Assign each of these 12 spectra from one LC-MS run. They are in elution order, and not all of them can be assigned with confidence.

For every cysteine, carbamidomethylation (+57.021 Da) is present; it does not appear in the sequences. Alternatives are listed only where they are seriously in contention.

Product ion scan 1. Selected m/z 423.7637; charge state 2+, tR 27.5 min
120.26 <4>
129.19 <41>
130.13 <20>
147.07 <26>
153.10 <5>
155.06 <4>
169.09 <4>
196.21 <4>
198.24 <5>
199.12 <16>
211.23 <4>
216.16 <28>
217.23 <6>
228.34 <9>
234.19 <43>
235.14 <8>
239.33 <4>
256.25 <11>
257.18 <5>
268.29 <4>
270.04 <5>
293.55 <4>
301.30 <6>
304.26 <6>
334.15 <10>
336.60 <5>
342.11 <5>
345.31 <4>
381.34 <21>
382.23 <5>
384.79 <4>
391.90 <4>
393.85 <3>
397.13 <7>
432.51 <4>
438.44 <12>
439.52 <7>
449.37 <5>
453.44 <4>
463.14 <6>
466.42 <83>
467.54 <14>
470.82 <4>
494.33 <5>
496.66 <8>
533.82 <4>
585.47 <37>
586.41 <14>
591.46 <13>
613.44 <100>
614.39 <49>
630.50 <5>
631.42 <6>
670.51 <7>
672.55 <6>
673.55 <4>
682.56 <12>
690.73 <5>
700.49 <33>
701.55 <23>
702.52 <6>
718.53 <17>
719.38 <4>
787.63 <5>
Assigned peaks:
147.07: y1 +K
234.19: y2 +S
381.34: y3 +F
494.33: y4 +L
591.46: y5 +P
256.25: b2 +RV
466.42: b4 +PL
613.44: b5 +F
700.49: b6 +S
216.16: y2-H2O
449.37: b4-NH3
682.56: b6-H2O
129.19: a1
228.34: a2
120.26: imm F
382.23: y3 isotope
467.54: b4 isotope
614.39: b5 isotope
Candidate: RVPLFSK
Certainty: 99%
Other candidates: none
Mods: none; Molecular formula: C40H67N11O9; Order taken from the database: R1-V2

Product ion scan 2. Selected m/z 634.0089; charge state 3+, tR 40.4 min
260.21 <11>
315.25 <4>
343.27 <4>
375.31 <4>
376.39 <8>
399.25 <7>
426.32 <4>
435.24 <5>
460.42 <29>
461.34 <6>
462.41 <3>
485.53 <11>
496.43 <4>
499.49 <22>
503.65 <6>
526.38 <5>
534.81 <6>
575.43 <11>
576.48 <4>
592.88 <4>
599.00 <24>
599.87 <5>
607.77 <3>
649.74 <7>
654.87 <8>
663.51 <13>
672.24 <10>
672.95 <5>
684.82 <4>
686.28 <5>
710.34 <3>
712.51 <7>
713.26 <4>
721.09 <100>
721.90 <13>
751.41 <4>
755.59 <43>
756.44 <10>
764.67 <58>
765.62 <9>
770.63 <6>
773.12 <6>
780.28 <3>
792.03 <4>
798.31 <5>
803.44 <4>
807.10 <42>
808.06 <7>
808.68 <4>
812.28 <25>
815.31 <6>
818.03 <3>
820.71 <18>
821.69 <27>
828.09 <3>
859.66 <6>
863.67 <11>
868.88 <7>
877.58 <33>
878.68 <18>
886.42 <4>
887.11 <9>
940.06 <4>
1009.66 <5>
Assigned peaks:
260.21: y2 +LK
460.42: y4 +SI
575.43: y5 +D
751.41: y13(2+)
499.49: b8(2+)
534.81: b9(2+) +A
599.00: b10(2+) +Q
663.51: b11(2+) +E
721.09: b12(2+) +D
764.67: b13(2+) +S
877.58: b15(2+) +IL
807.10: y14-H2O(2+)
863.67: y15-H2O(2+)
755.59: b13-H2O(2+)
461.34: y4 isotope
576.48: y5 isotope
Candidate: RIERELAEAQEDSILK
Certainty: 99%
Other candidates: none
Mods: none; Molecular formula: C80H138N24O29; Organism: Sus scrofa; Order taken from the database: R1-E3, R4-E8

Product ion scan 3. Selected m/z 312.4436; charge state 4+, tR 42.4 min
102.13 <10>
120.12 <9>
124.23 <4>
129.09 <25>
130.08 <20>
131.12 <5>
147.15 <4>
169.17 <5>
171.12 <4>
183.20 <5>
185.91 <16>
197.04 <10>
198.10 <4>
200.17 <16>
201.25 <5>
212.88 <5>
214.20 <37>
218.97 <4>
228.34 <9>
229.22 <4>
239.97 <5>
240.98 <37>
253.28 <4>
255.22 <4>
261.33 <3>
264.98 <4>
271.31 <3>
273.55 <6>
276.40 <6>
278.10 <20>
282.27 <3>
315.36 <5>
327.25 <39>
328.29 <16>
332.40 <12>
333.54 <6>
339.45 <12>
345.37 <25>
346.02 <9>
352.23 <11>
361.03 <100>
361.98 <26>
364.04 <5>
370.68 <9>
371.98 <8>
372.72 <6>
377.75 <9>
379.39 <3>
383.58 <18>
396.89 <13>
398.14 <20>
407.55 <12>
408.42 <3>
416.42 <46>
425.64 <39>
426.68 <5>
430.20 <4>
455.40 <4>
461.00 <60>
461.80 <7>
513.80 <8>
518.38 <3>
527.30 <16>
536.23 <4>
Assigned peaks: -
Candidate: no confident match

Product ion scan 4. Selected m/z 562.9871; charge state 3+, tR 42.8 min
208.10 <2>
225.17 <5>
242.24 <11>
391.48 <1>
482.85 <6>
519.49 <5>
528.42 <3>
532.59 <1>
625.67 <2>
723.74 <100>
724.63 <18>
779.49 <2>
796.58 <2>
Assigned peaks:
528.42: y4
723.74: y12(2+)
482.85: y12(3+)
242.24: b2 +IQ
519.49: y13-H2O(3+)
225.17: b2-NH3
Candidate: IQPVWIGLHDPQKR
Certainty: 90%
Other candidates: none
Mods: none; Molecular formula: C78H123N23O19; Order taken from the database: I1-Q2, P3-D10, P11-R14

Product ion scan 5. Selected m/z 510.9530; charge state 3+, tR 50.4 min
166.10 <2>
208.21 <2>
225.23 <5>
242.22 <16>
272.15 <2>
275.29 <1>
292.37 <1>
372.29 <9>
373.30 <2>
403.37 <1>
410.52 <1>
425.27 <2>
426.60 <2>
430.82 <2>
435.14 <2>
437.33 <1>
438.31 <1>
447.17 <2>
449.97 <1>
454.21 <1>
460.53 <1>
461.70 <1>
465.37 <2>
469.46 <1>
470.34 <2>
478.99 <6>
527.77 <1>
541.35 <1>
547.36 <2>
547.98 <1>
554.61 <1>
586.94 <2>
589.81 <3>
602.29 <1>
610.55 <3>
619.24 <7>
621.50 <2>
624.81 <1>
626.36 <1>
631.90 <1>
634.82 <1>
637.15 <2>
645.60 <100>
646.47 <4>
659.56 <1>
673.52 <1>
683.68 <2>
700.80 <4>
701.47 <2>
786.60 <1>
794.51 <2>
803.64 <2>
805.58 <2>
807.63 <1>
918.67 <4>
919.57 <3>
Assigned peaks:
372.29: y3 +PQK
547.36: y9(2+)
645.60: y11(2+) +PV
430.82: y11(3+)
242.22: b2 +IQ
225.23: b2-NH3
373.30: y3 isotope
Candidate: IQPVWIGLHDPQK
Certainty: 99%
Other candidates: none
Mods: none; Molecular formula: C72H111N19O18; Order taken from the database: I1-Q2, P3-V4, W5-D10, P11-K13

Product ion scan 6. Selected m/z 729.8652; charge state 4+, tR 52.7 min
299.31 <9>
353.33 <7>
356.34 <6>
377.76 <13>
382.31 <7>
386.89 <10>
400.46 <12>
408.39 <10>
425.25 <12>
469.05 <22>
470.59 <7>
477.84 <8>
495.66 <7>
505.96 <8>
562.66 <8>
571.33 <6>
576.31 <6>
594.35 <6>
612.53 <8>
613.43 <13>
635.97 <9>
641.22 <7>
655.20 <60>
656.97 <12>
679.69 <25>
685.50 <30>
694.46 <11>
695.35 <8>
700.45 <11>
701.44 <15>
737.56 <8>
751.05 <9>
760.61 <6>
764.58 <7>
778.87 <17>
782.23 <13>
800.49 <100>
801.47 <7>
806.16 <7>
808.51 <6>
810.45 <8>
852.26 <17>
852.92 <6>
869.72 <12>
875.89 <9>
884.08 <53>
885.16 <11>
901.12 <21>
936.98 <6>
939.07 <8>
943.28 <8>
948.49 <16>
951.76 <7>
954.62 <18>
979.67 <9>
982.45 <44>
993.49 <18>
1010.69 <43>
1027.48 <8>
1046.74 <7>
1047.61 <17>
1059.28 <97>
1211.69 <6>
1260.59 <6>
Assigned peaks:
408.39: y6(2+)
1027.48: y8 +LV
635.97: y10(2+) +EN
679.69: y11(2+) +S
810.45: y13(2+) +M[+15.9949]D
884.08: y14(2+) +F
982.45: y16(2+) +PV
655.20: y16(3+)
1010.69: y17(2+) +G
1059.28: y18(2+) +P
800.49: b8
954.62: b10 +PG
477.84: b10(2+)
701.44: a7
801.47: b8 isotope
Candidate: SREVVGTAPGPVFM[+15.9949]DSENLVQVRPCR
Certainty: 90%
Other candidates: none
Mods: oxidation on M14; Molecular formula: C123H202N38O40S2; Order taken from the database: S1-A8, P11-V12, M14-D15, E17-N18, L19-V20, Q21-R26

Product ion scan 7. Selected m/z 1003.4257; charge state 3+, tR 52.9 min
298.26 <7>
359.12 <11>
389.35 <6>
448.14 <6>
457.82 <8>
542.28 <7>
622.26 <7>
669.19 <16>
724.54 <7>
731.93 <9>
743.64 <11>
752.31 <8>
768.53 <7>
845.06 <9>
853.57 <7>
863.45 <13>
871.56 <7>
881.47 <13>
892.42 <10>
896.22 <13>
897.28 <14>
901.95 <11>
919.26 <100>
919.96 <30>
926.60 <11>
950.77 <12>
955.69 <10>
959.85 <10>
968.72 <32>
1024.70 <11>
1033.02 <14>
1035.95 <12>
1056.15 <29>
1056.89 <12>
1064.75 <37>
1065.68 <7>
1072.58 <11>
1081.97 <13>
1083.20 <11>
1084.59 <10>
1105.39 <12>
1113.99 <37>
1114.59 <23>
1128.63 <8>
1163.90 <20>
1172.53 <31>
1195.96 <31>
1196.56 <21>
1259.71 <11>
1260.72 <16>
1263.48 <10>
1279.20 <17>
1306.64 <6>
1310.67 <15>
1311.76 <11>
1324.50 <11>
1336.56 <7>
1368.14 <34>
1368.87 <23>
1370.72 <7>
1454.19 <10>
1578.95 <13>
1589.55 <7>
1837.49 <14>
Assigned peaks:
1084.59: y8
731.93: y11(2+) +CAF
919.26: y14(2+) +PNY
1064.75: y16(2+) +QY
1113.99: y17(2+) +V
1195.96: y18(2+) +Y
1310.67: y20(2+) +TE
1368.14: y21(2+) +D
389.35: b3 +ICD
881.47: b7
1172.53: b9 +QY
863.45: b7-H2O
845.06: b13-H2O(2+)
Candidate: ICDTEYVQYPNYCAFKSQQCM[+15.9949]MR
Certainty: 50%
Other candidates: ICDTEYVQYPNYCAFKSQQCMM[+15.9949]R [40%]
The peaks do not settle the modification site.

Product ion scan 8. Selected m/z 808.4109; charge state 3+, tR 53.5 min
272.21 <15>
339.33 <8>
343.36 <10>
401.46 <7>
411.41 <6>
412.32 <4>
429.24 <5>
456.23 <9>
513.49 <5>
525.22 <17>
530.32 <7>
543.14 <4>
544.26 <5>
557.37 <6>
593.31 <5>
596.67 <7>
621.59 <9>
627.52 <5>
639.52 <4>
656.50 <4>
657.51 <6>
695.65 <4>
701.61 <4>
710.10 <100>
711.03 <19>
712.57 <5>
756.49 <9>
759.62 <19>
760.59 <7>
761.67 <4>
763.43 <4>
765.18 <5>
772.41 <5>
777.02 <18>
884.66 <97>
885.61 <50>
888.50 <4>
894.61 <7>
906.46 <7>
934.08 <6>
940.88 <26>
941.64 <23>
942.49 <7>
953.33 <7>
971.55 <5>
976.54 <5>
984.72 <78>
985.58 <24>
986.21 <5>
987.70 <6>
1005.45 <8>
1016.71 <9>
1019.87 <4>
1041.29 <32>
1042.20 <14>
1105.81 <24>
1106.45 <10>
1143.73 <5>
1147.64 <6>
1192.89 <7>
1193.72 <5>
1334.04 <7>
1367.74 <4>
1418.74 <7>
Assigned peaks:
272.21: y2 +PR
530.32: y4 +EE
1418.74: y12
710.10: y12(2+)
759.62: y13(2+) +V
884.66: y15(2+) +YS
940.88: y16(2+) +L
984.72: y17(2+) +S
1041.29: y18(2+) +L
1105.81: y19(2+) +E
343.36: b3 +VNE
456.23: b4 +L
656.50: b6 +SL
906.46: b8 +YS
1005.45: b9 +V
525.22: b5-H2O
888.50: b8-H2O
Candidate: VNELSLYSVPEGQSKYVEEPR
Certainty: 99%
Other candidates: none
Mods: none; Molecular formula: C107H167N27O37; Organism: Sus scrofa; Order taken from the database: V1-N2, Y7-S8, P10-V17, P20-R21

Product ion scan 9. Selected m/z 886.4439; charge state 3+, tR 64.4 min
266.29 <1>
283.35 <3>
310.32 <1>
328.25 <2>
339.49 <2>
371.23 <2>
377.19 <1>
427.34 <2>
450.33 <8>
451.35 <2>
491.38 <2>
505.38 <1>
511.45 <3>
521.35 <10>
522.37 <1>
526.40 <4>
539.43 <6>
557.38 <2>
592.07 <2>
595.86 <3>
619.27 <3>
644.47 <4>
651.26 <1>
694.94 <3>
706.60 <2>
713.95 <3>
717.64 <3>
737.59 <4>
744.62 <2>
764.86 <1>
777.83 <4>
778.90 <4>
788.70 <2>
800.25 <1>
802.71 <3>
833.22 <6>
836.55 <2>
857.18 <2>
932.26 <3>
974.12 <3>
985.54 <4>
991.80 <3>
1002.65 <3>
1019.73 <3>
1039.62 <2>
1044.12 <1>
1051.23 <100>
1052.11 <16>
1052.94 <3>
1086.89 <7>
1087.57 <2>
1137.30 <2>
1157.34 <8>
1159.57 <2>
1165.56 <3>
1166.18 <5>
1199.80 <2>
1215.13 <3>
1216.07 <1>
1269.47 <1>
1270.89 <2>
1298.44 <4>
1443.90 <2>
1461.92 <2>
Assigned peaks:
802.71: y13(2+)
974.12: y16(2+) +PVF
1002.65: y17(2+) +G
1051.23: y18(2+) +P
1137.30: y20(2+) +TA
1165.56: y21(2+) +G
1215.13: y22(2+) +V
328.25: b3 +EVV
557.38: b6 +GTA
1157.34: y21-NH3(2+)
539.43: b6-H2O
Candidate: EVVGTAPGPVFMDSENLVQVRPCR
Certainty: 90%
Other candidates: none
Mods: only the fixed ones; Molecular formula: C114H185N33O36S2; Order taken from the database: E1-V2, T5-A6, P9-F11, M12-R24

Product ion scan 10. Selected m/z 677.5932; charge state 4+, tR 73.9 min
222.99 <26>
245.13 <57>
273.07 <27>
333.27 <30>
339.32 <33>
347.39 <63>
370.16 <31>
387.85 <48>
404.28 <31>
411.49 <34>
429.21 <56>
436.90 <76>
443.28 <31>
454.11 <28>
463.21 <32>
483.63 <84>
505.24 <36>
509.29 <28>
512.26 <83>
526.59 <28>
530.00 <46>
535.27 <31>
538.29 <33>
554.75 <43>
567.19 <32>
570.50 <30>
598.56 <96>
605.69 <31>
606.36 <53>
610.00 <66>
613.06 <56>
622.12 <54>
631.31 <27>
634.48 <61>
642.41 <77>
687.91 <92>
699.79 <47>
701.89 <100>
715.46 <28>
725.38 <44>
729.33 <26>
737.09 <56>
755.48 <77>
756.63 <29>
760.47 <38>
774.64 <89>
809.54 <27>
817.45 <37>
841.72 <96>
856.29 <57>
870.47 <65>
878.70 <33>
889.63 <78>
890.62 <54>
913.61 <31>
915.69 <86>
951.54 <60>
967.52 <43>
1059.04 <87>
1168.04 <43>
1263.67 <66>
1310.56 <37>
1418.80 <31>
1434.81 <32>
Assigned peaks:
347.39: y3 +VTK
404.28: y4 +G
505.24: y5 +T
606.36: y6 +T
774.64: y8 +PA
889.63: y9 +D
509.29: y10(2+) +K
483.63: y14(3+)
737.09: y20(3+)
1310.56: y24(2+)
429.21: b4
856.29: b8
631.31: b11(2+) +IYK
817.45: b14(2+) +LME
967.52: b17(2+) +GKD
715.46: y14-H2O(2+)
729.33: b20-H2O(3+)
890.62: y9 isotope
Candidate: SPDEALENIYKLMEGKDPATTGVTK
Certainty: 99%
Other candidates: none
Mods: none; Molecular formula: C117H191N29O42S; Organism: Sus scrofa; Order taken from the database: P2-E4, L6-N8, I9-K11, L12-E14, P18-A19, V23-K25

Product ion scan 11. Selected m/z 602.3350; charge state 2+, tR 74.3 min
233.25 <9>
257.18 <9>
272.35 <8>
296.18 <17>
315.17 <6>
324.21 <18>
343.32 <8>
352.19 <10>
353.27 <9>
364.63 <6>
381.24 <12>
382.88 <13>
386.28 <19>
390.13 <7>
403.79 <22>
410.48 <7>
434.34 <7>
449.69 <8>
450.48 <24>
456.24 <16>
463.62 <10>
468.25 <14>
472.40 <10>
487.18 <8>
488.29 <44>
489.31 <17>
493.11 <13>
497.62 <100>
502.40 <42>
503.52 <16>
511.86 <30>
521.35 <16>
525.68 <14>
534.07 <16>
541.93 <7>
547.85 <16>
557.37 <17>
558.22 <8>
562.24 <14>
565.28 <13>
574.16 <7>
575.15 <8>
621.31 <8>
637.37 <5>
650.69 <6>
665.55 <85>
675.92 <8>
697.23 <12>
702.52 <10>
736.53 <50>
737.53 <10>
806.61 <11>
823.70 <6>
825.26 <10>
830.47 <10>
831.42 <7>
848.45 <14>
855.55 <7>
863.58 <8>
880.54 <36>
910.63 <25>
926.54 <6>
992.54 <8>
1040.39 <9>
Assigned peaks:
502.40: y4
665.55: y5 +Y
736.53: y6 +A
880.54: y8 +GS
497.62: y9(2+) +I
324.21: b3 +[-17.0265]-QVI
381.24: b4 +G
468.25: b5 +S
702.52: b7 +AY
831.42: b8 +E
521.35: b6-H2O
926.54: b9-H2O
296.18: a3
503.52: y4 isotope
737.53: y6 isotope
Candidate: [-17.0265]-QVIGSAYEIIK
Certainty: 99%
Other candidates: none
Mods: cyclisation to pyroglutamate on the N-terminus; Molecular formula: C56H90N12O17; Organism: Sus scrofa; Order taken from the database: Q1-V2, I9-K11

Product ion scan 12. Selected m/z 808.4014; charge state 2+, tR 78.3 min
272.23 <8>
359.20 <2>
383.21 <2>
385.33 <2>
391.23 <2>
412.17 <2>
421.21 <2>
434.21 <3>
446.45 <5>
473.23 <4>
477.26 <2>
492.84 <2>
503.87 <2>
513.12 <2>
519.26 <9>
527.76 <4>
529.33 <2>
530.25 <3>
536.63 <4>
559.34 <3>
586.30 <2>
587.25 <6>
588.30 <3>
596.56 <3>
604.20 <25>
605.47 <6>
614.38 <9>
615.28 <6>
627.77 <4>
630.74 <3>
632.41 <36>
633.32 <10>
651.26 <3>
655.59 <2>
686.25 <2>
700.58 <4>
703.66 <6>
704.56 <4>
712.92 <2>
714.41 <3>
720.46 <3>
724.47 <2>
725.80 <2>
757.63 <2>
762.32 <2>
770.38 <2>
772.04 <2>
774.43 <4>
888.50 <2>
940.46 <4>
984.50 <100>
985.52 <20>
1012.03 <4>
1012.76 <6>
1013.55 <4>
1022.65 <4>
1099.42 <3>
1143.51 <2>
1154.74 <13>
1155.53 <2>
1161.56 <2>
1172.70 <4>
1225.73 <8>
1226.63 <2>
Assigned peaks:
272.23: y2 +PR
604.20: y5 +CGD
774.43: y7 +AV
984.50: y9 +PL
1154.74: y11 +GL
1225.73: y12 +A
519.26: b5
632.41: b6 +L
1012.76: b10
1172.70: b11 +C
587.25: y5-NH3
614.38: b6-H2O
434.21: a4
588.30: y5-NH3 isotope
633.32: b6 isotope
985.52: y9 isotope
1226.63: y12 isotope
Candidate: GFWAGLPLAVCGDPR
Certainty: 90%
Other candidates: none
Mods: only the fixed ones; Molecular formula: C74H110N20O19S; Order taken from the database: G1-W3, P7-L8, A9-V10, G12-D13, P14-R15

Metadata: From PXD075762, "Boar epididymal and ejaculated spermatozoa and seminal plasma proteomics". In terms of species, the sample is from Sus scrofa domesticus. The study characterises the proteomes of boar epididymal spermatozoa, ejaculated spermatozoa and seminal plasma to identify seminal plasma proteins bound to ejaculated sperm. Pooled samples from several boars were separated by SDS-PAGE into 20 gel bands each, and each band was analysed by nanoLC-MS/MS, in technical triplicate for the sperm samples. Enzyme: trypsin. Spectra were acquired by CID fragmentation; the instrument was LTQ Orbitrap Velos. Fragment m/z values are accurate only to about 0.5.